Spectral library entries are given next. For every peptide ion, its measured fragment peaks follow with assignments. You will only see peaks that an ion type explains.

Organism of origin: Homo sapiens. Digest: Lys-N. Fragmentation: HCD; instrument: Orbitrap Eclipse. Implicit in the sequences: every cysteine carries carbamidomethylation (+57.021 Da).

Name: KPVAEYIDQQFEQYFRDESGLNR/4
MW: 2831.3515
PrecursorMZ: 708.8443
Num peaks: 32
120.081 35 imm(F)
136.076 31 imm(Y)
229.120 4 ID internal
244.092 14 DQ internal
276.135 4 QF internal
277.119 4 FE internal
325.222 8 b3
397.206 7 PVAE internal
525.303 15 b5
546.297 13 y5
547.277 12 y9^2
560.273 8 PVAEY internal
628.806 21 y10^2
675.334 13 y6
688.367 66 b6
692.832 46 y11^2
748.351 7 y12-H2O^2
748.854 11 y12-NH3^2
757.354 66 y12^2
790.380 6 y7
801.452 33 b7
830.887 100 y13^2
885.908 7 y14-H2O^2
886.406 23 y14-NH3^2
894.923 38 y14^2
898.460 6 b8-H2O
916.478 26 b8
950.441 19 y15-NH3^2
958.945 17 y15^2
1007.948 9 y16-NH3^2
1016.470 18 y16^2
1172.575 8 b10
Certainty: secure, 99%